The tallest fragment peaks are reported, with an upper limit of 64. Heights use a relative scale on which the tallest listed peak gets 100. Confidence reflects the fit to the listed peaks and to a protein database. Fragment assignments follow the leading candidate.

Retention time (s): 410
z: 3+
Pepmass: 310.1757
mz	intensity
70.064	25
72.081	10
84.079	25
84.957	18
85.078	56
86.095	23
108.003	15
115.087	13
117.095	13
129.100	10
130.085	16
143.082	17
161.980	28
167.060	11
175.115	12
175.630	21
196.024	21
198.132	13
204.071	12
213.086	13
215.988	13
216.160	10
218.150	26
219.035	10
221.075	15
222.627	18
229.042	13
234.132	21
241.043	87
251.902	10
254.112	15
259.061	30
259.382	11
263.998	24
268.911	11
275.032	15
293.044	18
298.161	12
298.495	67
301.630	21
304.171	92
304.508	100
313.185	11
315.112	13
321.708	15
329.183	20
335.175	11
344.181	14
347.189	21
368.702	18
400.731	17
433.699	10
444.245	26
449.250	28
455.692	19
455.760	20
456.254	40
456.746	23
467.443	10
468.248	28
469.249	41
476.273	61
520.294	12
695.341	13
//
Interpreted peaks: y2 218.150, y3 347.189, y4 444.245, y4^2+ 222.627, y6^2+ 344.181, y7^2+ 400.731, y1-17 130.085, y3-18 329.183, b4-17 468.248, b4-18^2+ 234.132, p-18^3+ 304.171, P immonium 70.064, L/I immonium 86.095, p-18^3+ iso1 304.508
Peptide: QIKDPEAK
Confidence: almost certain
PTMs: none; Formula: C40H69N11O14; Theoretical neutral mass: 927.5025 Da; Precursor mass error: +2.9 ppm; Share of listed intensity explained: 30%; Bonds covered: 5 of 7; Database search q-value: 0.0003; From protein: Calreticulin (L484_004111, W9RAX3); Precursor neutral mass: 927.505 Da; Order not fixed by the main ion series: K3-D4, A7-K8

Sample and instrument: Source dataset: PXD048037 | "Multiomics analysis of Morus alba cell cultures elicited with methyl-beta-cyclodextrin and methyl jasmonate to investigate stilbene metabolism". The sample is from Morus alba. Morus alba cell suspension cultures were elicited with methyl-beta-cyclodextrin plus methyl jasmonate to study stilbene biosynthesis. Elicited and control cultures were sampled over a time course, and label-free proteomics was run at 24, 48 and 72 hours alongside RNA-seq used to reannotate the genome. Sample conditions: material: suspension culture cells; extract: total protein, phenol extraction, tryptic digest. Digest: trypsin. Run on 6550 iFunnel Q-TOF LC/MS, fragmented with CID.